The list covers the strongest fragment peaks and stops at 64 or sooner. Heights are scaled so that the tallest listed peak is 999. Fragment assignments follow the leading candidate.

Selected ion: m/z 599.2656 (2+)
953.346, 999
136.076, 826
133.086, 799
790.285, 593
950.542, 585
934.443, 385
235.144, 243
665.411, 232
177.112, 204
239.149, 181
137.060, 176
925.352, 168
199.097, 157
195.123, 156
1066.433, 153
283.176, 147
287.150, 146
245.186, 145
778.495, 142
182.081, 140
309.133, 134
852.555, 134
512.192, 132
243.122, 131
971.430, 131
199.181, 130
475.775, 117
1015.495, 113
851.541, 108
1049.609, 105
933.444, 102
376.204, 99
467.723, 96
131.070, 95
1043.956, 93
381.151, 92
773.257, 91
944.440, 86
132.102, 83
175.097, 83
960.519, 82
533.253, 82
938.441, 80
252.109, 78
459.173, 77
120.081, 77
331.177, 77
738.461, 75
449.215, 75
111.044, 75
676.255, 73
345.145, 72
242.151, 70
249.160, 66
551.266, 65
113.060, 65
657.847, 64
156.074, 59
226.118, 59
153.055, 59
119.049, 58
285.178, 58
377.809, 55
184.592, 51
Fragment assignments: 132.102 = y1+ | 245.186 = y2+ | 252.109 = b2+ | 381.151 = b3+ | 512.192 = b4+ | 790.285 = b6+ | 953.346 = b7+ | 1066.433 = b8+ | 773.257 = b6-NH3+ | 925.352 = a7+ | 136.076 = imm Y
Suggested sequence: NHEMYDYLL
Certainty: secure, 99%
Mods: none
Calculated monoisotopic mass: 1196.5172 Da
Precursor error: -0.5 ppm
Intensity explained: 32%
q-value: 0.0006
Protein: Tyrosine-protein kinase Mer (MERTK, Q12866)
Measured neutral mass: 1196.517 Da
Order not fixed by the main ion series: N1-H2, Y5-D6

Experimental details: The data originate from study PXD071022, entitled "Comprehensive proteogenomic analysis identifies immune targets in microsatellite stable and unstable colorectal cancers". Sample: Homo sapiens. Which protease was used? None; the peptides were measured undigested. Instrument used: Orbitrap Ascend.